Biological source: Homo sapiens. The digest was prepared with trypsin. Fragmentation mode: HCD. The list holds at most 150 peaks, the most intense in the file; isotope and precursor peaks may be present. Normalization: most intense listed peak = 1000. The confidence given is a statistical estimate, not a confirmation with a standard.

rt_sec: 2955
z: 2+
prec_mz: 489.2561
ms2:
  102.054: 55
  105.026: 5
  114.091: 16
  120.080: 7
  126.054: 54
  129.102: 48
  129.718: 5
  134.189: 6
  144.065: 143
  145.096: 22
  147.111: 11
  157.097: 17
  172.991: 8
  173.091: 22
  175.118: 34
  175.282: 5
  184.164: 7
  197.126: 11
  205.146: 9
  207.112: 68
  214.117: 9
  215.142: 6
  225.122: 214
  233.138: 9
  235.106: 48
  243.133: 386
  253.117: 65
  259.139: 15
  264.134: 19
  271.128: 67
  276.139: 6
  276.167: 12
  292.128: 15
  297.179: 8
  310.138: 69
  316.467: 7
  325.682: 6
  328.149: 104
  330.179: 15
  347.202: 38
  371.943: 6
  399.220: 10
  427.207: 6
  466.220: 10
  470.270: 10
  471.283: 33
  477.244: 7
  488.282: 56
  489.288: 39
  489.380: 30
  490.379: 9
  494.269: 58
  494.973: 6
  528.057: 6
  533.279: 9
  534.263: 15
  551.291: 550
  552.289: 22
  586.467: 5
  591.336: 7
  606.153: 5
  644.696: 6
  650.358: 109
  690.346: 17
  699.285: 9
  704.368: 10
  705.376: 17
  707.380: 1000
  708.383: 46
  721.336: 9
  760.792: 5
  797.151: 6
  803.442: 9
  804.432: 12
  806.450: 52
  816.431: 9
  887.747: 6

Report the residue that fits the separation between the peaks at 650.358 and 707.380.
The observed gap, 57.022, agrees with the residue mass of glycine (G), 57.021.

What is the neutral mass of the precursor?
Take the m/z, subtract 1.00728, multiply what remains by 2, and you get 976.498 Da.

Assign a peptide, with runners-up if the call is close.
[Acetyl]-EVGVGFATR
Estimated confidence: 0.99

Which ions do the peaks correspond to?
175.12	y1
276.17	y2
347.20	y3
494.27	y4
551.29	y5
650.36	y6
325.68	y6 2+
707.38	y7
806.45	y8
271.13	b2
328.15	b3
259.14	y2-NH3
330.18	y3-NH3
477.24	y4-NH3
533.28	y5-H2O
534.26	y5-NH3
253.12	b2-H2O
310.14	b3-H2O
144.07	a1
243.13	a2
129.10	int. VG-CO
145.10	int. AT-CO
157.10	int. VG
173.09	int. AT
214.12	int. GVG
102.05	E immonium
120.08	F immonium
708.38	y7 iso1

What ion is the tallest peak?
The ion at m/z 707.380 is y7, corresponding to the last 7 residues (GVGFATR), charge 1+.

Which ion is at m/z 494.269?
The identity of the m/z 494.269 peak is y4: the last 4 residues (FATR), charge 1+.